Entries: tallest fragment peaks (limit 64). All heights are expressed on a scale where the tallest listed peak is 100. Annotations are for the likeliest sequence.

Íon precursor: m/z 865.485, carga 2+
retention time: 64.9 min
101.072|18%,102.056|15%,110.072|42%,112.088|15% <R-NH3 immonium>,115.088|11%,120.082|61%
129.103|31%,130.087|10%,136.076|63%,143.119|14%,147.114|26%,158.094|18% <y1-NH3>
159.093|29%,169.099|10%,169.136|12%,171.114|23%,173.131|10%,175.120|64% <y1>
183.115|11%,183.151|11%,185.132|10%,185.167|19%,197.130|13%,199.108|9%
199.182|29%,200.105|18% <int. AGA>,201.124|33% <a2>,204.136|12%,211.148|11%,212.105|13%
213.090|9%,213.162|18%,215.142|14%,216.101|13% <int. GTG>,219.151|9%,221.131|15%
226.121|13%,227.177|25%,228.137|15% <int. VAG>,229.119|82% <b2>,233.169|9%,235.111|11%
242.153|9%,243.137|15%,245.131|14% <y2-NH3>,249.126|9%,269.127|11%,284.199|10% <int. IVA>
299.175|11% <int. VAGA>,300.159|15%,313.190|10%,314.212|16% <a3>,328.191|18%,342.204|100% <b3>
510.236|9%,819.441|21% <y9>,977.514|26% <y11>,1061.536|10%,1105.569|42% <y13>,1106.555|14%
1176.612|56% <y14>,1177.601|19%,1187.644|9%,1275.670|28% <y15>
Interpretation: LDLIVAGAGTGGTATGLSR, 90%
PTMs: none
Share of listed intensity explained: 42%
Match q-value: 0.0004

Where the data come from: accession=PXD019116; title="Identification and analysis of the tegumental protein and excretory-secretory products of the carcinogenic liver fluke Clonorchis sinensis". The study's record names Rattus norvegicus and Clonorchis sinensis. Recorded for this sample: time: adult stage. Digestion protease: trypsin. The instrument in this experiment was LTQ Orbitrap Elite.